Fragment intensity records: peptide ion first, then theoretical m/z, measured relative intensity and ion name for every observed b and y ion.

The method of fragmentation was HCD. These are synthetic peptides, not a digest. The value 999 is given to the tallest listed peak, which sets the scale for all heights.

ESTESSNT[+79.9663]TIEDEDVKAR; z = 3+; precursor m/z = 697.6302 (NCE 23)
217.082 80 b2
318.130 40 b3
447.172 40 b4
481.233 80 y8^2
537.775 50 y9^2
735.827 110 y12^2
779.343 330 y13^2
822.859 999 y14^2
887.381 100 y15^2
937.904 200 y16^2
961.458 40 y8

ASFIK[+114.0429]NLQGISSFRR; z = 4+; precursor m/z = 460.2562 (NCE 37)
159.076 220 b2
175.119 529 y1
283.164 40 y4^2
306.145 70 b3
326.680 150 y5^2
383.222 80 y6^2
411.733 869 y7^2
475.762 669 y8^2
532.304 519 y9^2
537.291 120 b9^2
565.320 100 y4
589.325 999 y10^2
652.353 150 y5
710.394 829 y11^2
766.936 240 y12^2
775.410 50 b6
822.458 90 y7

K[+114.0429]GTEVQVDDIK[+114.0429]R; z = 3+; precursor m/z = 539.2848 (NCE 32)
175.119 160 y1
265.674 20 y3^2
300.167 50 b2
315.166 40 b5^2
323.188 20 y4^2
379.196 50 b6^2
380.701 30 y5^2
401.214 50 b3
417.257 200 y2
428.730 20 b7^2
430.235 20 y6^2
486.243 20 b8^2
530.257 490 b4
530.341 250 y3
629.325 579 b5
645.368 400 y4
721.368 10 b11^2
757.384 340 b6
760.395 999 y5
856.452 20 b7
859.463 559 y6
987.522 60 y7
1086.506 20 b9

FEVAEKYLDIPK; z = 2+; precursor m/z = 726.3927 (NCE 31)
147.113 140 y1
244.166 999 y2
277.118 589 b2
357.250 180 y3
376.187 150 b3
438.763 10 y7^2
447.224 50 b4
472.277 50 y4
538.803 100 y9^2
548.271 30 b9^2
576.266 50 b5
585.361 40 y5
588.337 210 y10^2
652.858 70 y11^2
748.424 100 y6
867.425 60 b7
876.519 80 y7
980.509 40 b8
1005.562 100 y8
1076.599 170 y9
1095.536 200 b9
1175.667 100 y10
1208.620 130 b10
1304.710 20 y11

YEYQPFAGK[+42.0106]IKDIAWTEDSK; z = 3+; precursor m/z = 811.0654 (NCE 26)
147.113 10 y1
234.145 40 y2
293.113 250 b2
349.172 20 y3
456.177 60 b3
579.262 30 y5
584.235 40 b4
653.338 20 y11^2
765.341 20 y6
766.901 40 y13^2
802.420 60 y14^2
836.378 30 y7
875.954 50 y15^2
924.481 999 y16^2
949.463 20 y8
988.510 70 y17^2
1064.490 30 y9
1070.042 230 y18^2
1134.563 30 y19^2
1192.584 20 y10

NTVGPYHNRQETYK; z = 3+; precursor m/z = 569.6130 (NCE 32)
147.113 70 y1
216.098 230 b2
310.176 70 y2
315.166 30 b3
411.224 60 y3
469.738 20 y7^2
520.257 10 b9^2
538.268 70 y8^2
540.266 10 y4
619.799 30 y9^2
668.325 270 y5
696.836 999 y11^2
746.371 549 y12^2
780.863 10 b13^2
796.894 40 y13^2
938.469 40 y7
1075.528 30 y8
1238.591 10 y9

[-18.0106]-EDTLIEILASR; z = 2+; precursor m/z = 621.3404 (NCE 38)
175.119 160 y1
227.066 20 b2
262.151 120 y2
328.114 190 b3
333.188 250 y3
441.198 340 b4
446.272 410 y4
554.282 100 b5
559.356 410 y5
683.325 20 b6
688.399 999 y6
801.483 450 y7
914.567 20 y8